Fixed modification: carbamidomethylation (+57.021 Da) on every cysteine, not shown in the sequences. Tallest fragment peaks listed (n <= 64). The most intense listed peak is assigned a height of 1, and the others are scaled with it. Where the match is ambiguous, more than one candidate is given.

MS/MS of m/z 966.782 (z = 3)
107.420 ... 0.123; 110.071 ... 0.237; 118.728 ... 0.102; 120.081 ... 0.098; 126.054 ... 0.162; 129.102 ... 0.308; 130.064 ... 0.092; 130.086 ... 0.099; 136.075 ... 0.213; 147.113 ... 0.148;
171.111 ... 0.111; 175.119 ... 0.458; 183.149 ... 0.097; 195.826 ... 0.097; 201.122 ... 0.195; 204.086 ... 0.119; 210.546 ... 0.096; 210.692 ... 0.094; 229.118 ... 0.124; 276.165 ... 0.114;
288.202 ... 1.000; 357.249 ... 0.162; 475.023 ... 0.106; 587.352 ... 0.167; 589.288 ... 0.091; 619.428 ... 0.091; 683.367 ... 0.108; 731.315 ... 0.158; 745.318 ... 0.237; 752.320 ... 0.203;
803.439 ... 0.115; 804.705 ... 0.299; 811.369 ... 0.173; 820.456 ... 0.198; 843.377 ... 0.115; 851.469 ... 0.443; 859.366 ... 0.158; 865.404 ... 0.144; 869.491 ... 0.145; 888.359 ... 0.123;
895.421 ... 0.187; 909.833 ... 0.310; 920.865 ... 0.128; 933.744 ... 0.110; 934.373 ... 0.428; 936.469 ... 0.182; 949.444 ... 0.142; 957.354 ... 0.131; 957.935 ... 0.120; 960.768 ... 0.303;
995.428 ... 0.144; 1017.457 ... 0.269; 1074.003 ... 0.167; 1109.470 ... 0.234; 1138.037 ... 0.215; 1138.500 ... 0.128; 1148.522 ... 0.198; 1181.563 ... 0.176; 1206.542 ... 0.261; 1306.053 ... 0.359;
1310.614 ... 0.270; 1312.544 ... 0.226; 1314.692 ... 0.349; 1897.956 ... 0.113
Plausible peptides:
  VEEEHQIEDWGHVEGGHDIDIADLR	very likely
Elemental formula: C124H184N36O45
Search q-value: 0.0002
Order not fixed by the main ion series: V1-E2, E3-H5, E8-D9, W10-H12, G15-D20, I21-D23
Explained peaks: imm H at 110.071, y1 at 175.119, a2 at 201.122, b2 at 229.118, y2 at 288.202, y5 at 587.352, b12++ at 745.318, b6 at 752.320, b14++ at 859.366, b7 at 865.404, y16++ at 895.421, precursor-H2O+++ at 960.768, y18++ at 1017.457, y19++ at 1074.003, b9 at 1109.470, y20++ at 1138.037, b23++ at 1306.053, y12 at 1310.614

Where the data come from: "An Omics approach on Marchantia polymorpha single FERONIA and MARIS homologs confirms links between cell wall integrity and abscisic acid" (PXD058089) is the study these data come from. Sample species: Marchantia polymorpha. Sample conditions: run type: fraction series; material: thallus with rhizoids; pooled conditions: Tak-1, Tak-2, Mpfer-1, Mpmri-1; extract: strong cation exchange fractionation; fraction: SCX fraction 8. The protease used was trypsin. The measurements used Q Exactive Plus as the mass spectrometer and HCD for fragmentation.